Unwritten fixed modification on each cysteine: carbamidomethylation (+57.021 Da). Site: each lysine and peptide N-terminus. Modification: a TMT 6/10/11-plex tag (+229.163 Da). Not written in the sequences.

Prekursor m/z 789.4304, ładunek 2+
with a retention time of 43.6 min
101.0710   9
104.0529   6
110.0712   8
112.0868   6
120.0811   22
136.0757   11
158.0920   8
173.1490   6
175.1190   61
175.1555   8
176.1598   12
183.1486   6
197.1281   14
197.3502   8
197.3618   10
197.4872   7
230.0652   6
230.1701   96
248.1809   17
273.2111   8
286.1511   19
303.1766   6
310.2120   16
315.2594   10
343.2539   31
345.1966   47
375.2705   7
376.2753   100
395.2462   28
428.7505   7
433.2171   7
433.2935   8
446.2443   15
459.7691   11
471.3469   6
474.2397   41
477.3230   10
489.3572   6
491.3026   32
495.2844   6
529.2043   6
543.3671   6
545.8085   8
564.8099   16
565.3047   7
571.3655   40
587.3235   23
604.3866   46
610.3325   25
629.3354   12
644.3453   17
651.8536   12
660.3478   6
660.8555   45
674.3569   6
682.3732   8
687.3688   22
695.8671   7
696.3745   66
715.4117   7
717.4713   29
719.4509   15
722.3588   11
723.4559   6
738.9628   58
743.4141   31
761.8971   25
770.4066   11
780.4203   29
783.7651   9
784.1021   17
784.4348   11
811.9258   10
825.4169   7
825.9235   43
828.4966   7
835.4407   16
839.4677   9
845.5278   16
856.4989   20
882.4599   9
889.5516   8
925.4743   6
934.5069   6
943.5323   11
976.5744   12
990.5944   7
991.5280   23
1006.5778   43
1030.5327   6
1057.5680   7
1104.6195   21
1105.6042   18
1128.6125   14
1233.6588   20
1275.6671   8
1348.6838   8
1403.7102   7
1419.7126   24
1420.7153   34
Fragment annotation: y1 +R at 175.1190, y2 +Q at 303.1766, y6 at 722.3588, y7 +L at 835.4407, y8 +V at 934.5069, y9 +G at 991.5280, y10 +L at 1104.6195, y11 +E at 1233.6588, b1 +D at 345.1966, b2 +E at 474.2397, b3 +L at 587.3235, b4 +G at 644.3453, b5 +V at 743.4141, b6 +L at 856.4989, b7 +S at 943.5323, b8 +N at 1057.5680, b9 +A at 1128.6125, b10 +F at 1275.6671, y1-NH3 at 158.0920, y2-NH3 at 286.1511, y3-NH3 at 433.2171, a2 at 446.2443, prec-H2O²⁺ at 780.4203, Imm-Q at 101.0710, Imm-R-NH3 at 112.0868, Imm-F at 120.0811, intact tag at 230.1701
Call: DELGVLSNAFQR
Conf.: confident
Lower-ranked matches: none found
Modifications: only the fixed ones
Elemental formula: C66[13C]4H113N18[15N]O22
Calculated mass: 1576.8412 Da
Explained intensity: 33%
Precursor neutral mass: 1576.846 Da
Residues the ladder does not order: none
Looks chimeric with: SKDEATETAMQLLDK (3+, m/z 789.77): y1 at 376.2753, y2 at 491.3026, y3 at 604.3866, y4 at 717.4713, y5 at 845.5278, y6 at 976.5744

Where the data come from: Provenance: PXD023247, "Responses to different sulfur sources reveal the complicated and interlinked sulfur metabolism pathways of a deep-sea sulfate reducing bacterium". The specimen is from Oceanidesulfovibrio marinus. Conditions of this sample: run type: fraction series; strain: CS1; material: cells. The digesting enzyme was trypsin. The mass spectrometer used was Q Exactive Plus, with HCD as the fragmentation method.